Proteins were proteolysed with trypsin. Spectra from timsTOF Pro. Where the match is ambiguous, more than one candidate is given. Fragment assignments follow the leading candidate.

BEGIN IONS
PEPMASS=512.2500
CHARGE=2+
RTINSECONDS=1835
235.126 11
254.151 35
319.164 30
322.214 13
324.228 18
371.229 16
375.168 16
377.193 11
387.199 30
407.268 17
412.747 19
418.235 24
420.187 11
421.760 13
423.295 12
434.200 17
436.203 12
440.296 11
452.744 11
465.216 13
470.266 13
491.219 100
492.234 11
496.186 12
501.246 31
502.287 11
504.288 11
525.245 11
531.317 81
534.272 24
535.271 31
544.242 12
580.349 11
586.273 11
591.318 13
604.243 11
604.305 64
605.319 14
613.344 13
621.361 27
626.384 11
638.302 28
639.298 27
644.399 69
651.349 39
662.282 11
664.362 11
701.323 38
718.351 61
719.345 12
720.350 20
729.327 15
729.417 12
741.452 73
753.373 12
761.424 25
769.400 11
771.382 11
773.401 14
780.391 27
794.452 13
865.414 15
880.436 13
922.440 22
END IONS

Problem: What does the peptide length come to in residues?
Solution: Its length is 10 residues.

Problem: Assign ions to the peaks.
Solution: 420.187 b4, 434.200 y4, 491.219 y5, 604.305 y6, 701.323 y7-NH3, 718.351 y7, 865.414 y8, 922.440 y9

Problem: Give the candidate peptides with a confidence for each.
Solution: TGFNLGSDGR
ID confidence: 99%
Competing matches: none found

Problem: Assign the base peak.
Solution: Peak m/z 491.219 -> y5: the last 5 residues (GSDGR), charge 1+.

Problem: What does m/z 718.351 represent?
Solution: At m/z 718.351 the ion is y7, which denotes the last 7 residues (NLGSDGR), charge 1+.

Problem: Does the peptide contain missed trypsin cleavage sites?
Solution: None present.